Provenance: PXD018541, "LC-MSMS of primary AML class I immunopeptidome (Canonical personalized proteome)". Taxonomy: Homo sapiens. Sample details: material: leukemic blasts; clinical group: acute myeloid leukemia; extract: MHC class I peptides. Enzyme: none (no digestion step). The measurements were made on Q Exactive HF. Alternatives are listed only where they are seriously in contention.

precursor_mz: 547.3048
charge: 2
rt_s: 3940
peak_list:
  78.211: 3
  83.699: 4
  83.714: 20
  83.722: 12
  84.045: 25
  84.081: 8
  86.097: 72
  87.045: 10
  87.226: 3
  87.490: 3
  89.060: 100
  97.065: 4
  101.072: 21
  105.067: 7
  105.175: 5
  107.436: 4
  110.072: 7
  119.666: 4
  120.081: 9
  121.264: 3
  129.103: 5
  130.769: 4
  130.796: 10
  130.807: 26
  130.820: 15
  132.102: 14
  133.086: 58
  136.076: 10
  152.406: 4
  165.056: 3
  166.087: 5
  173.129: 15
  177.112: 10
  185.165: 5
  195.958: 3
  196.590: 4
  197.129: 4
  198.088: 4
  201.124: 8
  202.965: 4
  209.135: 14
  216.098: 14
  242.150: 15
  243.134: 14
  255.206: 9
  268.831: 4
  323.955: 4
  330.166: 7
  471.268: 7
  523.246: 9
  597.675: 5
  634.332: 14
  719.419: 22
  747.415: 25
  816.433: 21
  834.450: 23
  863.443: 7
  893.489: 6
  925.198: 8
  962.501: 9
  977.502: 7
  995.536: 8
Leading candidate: VTNRYLSQL
Estimated confidence: confident
Formula: C48H80N14O15
Mass error: +2.1 ppm
Share of listed intensity explained: 43%
Source protein: Coatomer subunit epsilon (COPE, O14579)
Observed mass: 1092.595 Da
Stretches of unproven order: V1-T2, N3-R4
Fragment assignments:
86.10,immonium L/I
84.05,immonium Q-NH3
747.42,b6
834.45,b7
719.42,a6
101.07,immonium Q
816.43,b7-H2O
242.15,y2-H2O
173.13,a2
132.10,y1
634.33,b5
243.13,y2-NH3
136.08,immonium Y
962.50,b8
201.12,b2
471.27,b4
977.50,y8-NH3
330.17,y3-NH3
893.49,y7